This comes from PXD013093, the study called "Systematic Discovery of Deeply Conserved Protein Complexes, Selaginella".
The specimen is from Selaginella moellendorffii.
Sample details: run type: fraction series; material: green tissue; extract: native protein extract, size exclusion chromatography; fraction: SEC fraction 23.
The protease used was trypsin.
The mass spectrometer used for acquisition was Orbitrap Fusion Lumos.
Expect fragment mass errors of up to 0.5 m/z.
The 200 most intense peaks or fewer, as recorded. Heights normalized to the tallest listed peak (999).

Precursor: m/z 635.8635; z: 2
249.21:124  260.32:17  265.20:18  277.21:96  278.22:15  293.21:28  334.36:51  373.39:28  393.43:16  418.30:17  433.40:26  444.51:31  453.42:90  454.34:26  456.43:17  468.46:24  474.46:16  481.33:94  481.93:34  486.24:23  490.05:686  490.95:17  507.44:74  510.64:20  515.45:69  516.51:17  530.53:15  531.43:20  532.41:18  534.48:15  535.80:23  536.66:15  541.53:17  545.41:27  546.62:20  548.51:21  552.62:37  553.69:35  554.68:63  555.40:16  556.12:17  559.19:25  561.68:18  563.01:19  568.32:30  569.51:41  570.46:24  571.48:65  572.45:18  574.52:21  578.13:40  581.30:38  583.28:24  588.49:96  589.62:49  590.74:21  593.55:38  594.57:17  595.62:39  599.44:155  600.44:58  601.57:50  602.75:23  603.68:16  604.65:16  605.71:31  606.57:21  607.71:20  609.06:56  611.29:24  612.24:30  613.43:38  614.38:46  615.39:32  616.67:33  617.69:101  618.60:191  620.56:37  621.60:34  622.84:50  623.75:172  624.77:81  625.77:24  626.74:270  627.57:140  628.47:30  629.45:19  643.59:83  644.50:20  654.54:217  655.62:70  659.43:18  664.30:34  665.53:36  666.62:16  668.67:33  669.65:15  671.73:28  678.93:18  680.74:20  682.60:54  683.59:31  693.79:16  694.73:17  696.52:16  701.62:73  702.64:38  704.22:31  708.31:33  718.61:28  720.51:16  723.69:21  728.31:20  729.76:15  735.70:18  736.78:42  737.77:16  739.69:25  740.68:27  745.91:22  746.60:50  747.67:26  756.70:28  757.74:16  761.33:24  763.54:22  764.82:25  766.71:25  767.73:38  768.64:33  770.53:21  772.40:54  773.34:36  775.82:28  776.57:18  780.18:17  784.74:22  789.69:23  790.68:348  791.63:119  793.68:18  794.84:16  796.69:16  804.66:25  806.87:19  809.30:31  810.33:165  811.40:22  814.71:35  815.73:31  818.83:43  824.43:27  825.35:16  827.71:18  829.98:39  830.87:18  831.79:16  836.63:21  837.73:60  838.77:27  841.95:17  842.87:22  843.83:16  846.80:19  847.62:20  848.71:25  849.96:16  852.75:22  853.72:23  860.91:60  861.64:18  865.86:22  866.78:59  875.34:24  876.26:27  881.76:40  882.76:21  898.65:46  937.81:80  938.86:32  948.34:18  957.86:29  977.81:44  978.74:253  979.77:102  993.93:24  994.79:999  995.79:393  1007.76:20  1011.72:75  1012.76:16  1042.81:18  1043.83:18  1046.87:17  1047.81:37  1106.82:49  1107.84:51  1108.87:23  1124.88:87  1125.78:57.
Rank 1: YLGFFQAALIK (very high)
Cleavages seen: 8 of 10
Order not fixed by the main ion series: Y1-L2, Q6-A7
Peak identities: 249.21 = a2, 277.21 = b2, 334.36 = b3, 373.39 = y3, 444.51 = y4, 453.42 = a4, 481.33 = b4, 643.59 = y6, 644.50 = y6 iso1, 790.68 = y7, 791.63 = y7 iso1, 898.65 = b8, 937.81 = y8, 938.86 = y8 iso1, 994.79 = y9, 995.79 = y9 iso1, 1011.72 = b9, 1012.76 = b9 iso1, 1124.88 = b10, 1125.78 = b10 iso1